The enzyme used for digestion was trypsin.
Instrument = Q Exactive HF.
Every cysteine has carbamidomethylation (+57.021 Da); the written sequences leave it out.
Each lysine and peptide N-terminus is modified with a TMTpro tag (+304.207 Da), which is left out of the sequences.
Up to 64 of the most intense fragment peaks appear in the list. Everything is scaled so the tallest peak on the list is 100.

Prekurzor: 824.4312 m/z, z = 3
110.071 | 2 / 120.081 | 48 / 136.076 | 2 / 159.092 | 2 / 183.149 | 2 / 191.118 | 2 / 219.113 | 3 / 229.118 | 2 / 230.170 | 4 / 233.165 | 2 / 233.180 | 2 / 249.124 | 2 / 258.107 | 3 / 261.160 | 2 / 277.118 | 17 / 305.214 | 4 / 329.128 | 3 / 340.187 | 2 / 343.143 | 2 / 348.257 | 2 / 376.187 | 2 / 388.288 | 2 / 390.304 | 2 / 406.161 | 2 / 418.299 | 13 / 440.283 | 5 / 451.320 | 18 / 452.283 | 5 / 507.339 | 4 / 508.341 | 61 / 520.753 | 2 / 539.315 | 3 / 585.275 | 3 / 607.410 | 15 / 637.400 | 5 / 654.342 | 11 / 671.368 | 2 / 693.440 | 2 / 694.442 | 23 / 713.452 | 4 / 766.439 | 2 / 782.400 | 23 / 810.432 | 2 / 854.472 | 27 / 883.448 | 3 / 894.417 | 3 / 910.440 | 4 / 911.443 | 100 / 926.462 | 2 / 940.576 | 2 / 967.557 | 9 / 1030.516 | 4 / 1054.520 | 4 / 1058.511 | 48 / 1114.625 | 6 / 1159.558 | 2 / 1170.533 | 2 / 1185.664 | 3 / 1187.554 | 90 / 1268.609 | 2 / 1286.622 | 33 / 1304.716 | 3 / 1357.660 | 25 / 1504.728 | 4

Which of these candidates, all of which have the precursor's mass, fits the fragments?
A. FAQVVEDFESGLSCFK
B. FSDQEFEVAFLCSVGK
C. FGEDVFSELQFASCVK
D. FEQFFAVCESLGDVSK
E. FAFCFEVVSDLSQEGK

Option B.

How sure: 0.99
Peak labels: {"451.320": "y1+", "508.341": "y2+", "607.410": "y3+", "694.442": "y4+", "854.472": "y5+", "967.557": "y6+", "1114.625": "y7+", "1185.664": "y8+", "452.283": "b1+", "539.315": "b2+", "654.342": "b3+", "782.400": "b4+", "911.443": "b5+", "1058.511": "b6+", "1187.554": "b7+", "1286.622": "b8+", "1357.660": "b9+", "1504.728": "b10+", "894.417": "b5-NH3+", "1170.533": "b7-NH3+", "1268.609": "b8-H2O+", "883.448": "a5+", "1030.516": "a6+", "1159.558": "a7+", "191.118": "int. AF-CO", "219.113": "int. AF", "229.118": "int. EV", "233.165": "int. FL-CO", "249.124": "int. EF-CO", "258.107": "int. QE", "261.160": "int. FL", "277.118": "int. EF", "376.187": "int. FEV", "406.161": "int. EFE", "120.081": "immonium F", "305.214": "cleaved tag"}